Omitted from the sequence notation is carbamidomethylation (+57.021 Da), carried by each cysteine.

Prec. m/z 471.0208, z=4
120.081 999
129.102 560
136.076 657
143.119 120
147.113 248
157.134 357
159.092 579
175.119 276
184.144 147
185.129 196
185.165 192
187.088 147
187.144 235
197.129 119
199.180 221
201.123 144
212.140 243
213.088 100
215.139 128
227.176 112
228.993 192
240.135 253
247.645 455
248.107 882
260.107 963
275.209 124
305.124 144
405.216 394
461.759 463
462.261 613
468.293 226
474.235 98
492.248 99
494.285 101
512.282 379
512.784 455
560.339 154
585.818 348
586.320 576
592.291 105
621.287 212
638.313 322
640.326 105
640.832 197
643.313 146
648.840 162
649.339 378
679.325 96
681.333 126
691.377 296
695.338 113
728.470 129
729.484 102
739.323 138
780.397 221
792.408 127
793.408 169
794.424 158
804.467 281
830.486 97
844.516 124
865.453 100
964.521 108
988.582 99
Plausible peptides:
#1 VGGHGSLTALAILMDAVKK, strong
PTMs: none
Chemical formula: C83H145N23O24S
Precursor error: -0.7 ppm
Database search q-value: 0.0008
Measured neutral mass: 1880.054 Da
Peak identities:
ion	m/z
y1+ +K	147.11
y2+ +K	275.21
y5+ +DAV	560.34
y6+ +M	691.38
y7+ +L	804.47
y9+ +AI	988.58
b9+	780.40
b11+ +LA	964.52
a2+	129.10

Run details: Sample details: organism: Metallosphaera javensis and Candidatus Micrarchaeota ARM-1; material: whole cells; treatment: co-culture with symbiont ARM-1. The proteins had been digested by trypsin. Instrument and fragmentation method: Orbitrap Exploris 480, HCD.